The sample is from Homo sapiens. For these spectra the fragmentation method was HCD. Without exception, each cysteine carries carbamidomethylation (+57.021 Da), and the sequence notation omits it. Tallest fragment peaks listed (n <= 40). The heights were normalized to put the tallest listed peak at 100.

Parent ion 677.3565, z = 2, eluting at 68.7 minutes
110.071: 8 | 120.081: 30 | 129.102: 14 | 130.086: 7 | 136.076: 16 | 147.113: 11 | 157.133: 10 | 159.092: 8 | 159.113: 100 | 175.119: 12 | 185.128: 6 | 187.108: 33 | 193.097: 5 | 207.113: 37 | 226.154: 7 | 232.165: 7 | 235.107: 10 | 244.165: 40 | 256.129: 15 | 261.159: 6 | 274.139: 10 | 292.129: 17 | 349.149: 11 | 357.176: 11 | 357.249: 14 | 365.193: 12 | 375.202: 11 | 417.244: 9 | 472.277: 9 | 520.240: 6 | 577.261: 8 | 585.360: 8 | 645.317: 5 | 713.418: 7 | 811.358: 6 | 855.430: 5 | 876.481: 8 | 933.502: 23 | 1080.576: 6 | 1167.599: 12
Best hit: SVSFGYQLDLPK (0.99)
Elemental formula: C63H96N14O19 | Error: +0.6 ppm | Matched intensity: 80% | Backbone bonds with an ion: 10 of 11 | Protein: Mitochondrial import receptor subunit TOM40 homolog (TOMM40, O96008) | Stretches of unproven order: S1-V2
Fragment annotation:
120.081 → Imm-F
129.102 → y1-H2O
130.086 → y1-NH3
136.076 → Imm-Y
147.113 → y1
159.113 → a2
187.108 → b2
207.113 → int(SF-CO)
226.154 → y2-H2O
235.107 → int(SF)
244.165 → y2
256.129 → b3-H2O
274.139 → b3
292.129 → int(YQ)
349.149 → int(GYQ)
357.176 → int(QLD)
357.249 → y3
472.277 → y4
520.240 → int(YQLD)
585.360 → y5
713.418 → y6
876.481 → y7
933.502 → y8
1080.576 → y9
1167.599 → y10